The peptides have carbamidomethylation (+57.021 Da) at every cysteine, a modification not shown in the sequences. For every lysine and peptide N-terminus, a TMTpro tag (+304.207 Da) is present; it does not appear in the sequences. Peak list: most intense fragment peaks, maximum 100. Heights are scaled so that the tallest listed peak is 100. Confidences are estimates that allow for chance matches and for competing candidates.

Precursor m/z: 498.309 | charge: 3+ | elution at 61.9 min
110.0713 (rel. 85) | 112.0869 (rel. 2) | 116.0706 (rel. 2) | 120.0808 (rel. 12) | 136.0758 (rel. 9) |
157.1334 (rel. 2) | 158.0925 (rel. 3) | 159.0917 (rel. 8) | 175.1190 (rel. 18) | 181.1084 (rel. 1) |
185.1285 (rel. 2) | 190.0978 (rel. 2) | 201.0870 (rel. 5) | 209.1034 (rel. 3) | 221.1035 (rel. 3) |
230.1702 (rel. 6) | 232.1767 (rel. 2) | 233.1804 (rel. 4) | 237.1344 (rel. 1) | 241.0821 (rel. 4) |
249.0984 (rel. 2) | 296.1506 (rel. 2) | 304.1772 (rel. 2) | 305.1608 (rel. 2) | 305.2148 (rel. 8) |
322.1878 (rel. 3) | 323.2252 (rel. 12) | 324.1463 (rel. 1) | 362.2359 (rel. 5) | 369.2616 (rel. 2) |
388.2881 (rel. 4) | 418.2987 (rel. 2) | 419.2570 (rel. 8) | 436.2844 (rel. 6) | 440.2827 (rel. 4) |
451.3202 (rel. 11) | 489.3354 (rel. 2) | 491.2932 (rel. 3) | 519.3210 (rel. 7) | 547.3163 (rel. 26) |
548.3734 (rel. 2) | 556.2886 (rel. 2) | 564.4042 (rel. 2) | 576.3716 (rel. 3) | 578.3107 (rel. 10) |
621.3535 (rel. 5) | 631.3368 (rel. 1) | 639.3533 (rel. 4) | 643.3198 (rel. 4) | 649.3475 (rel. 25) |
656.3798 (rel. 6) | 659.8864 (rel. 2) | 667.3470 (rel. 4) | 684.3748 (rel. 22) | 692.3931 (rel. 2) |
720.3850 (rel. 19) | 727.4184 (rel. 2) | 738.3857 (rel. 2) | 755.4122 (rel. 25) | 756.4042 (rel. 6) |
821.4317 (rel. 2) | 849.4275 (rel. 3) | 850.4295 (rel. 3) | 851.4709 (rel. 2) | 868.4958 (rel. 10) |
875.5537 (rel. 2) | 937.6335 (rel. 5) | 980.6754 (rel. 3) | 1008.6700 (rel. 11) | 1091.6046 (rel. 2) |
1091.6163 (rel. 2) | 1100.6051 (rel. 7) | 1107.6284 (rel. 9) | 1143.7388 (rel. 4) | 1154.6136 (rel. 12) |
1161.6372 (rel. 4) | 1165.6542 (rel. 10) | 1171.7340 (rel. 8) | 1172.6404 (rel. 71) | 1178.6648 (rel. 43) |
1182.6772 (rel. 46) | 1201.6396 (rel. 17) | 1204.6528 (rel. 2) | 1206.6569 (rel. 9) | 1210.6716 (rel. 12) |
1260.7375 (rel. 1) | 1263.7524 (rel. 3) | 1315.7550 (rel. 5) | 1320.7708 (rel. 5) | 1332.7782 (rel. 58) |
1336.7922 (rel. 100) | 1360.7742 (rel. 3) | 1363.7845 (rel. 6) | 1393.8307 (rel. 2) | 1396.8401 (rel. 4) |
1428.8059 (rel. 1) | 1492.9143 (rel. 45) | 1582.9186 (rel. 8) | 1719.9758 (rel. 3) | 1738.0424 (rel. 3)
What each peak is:
m/z 175.1190: y1
m/z 322.1878: y2
m/z 556.2886: y4
m/z 643.3198: y5
m/z 756.4042: y6
m/z 369.2616: b1++
m/z 937.6335: b3
m/z 1008.6700: b4
m/z 1171.7340: b5
m/z 158.0925: y1-NH3
m/z 304.1772: y2-H2O
m/z 305.1608: y2-NH3
m/z 980.6754: a4
m/z 1143.7388: a5
m/z 1492.9143: parent
m/z 112.0869: imm R-NH3
m/z 120.0808: imm F
m/z 136.0758: imm Y
m/z 305.2148: intact tag
Call: KLSAYFR
Estimated probability: 0.90
Modifications: only the fixed ones | Chemical formula: C58[13C]14H115N13[15N]4O16 | Intensity explained: 15% | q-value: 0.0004 | Order taken from the database: none

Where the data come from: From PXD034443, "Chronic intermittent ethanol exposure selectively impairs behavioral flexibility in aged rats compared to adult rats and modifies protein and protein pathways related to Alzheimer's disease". Sample organism: Rattus norvegicus. Recorded for this sample: material: hippocampus; time: young adult (8 weeks old at start); tmt mix: ethanol gavage and water gavage rats; fraction: 1. Enzyme used for proteolysis: trypsin. Instrument: Q Exactive HF.